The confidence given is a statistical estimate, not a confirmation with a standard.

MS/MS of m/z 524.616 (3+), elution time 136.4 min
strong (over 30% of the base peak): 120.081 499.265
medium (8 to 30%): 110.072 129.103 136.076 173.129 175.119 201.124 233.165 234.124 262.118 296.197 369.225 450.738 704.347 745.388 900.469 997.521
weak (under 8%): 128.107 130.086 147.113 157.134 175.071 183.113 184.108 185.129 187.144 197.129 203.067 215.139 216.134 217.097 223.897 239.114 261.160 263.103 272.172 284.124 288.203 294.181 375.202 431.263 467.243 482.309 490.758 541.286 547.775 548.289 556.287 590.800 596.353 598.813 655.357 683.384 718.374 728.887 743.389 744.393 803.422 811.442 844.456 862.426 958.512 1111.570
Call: LSIFNPPVYTQHR
Confidence: very high
Mods: none
Formula: C73H110N20O19
Monoisotopic mass: 1570.8256 Da
Matched intensity: 57%
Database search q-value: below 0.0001
Organism: Drosophila melanogaster
Measured neutral mass: 1570.826 Da
Peaks accounted for:
110.072: immonium H
120.081: immonium F
136.076: immonium Y
173.129: a2+
175.119: y1+
183.113: b2-H2O+
197.129: int. PV
201.124: b2+
233.165: int. IF-CO
261.160: int. IF
294.181: int. PPV
296.197: b3-H2O+
450.738: y7++
499.265: y8++
541.286: y4+
547.775: y9-NH3++
556.287: y9++
704.347: y5+
803.422: y6+
900.469: y7+
997.521: y8+
1111.570: y9+
Probably co-isolated: NFLTHFQSNLPPR, 3+, precursor 524.28. Ions: b2+ 262.118, y2+ 272.172, y3+ 369.225, b3+ 375.202, y4+ 482.309, y5+ 596.353, y6+ 683.384, y7+ 811.442, y8+ 958.512

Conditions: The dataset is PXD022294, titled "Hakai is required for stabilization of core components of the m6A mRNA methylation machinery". The sample was obtained from Drosophila melanogaster. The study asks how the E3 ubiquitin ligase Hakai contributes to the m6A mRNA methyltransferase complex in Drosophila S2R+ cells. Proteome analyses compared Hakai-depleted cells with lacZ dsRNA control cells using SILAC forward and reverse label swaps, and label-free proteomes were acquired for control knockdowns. Sample details: strain: S2R+; material: cells; genotype: control knockdown (lacZ dsRNA). Digestion of the proteins employed trypsin. Instrument used: Q Exactive Plus. Fragmentation used: HCD.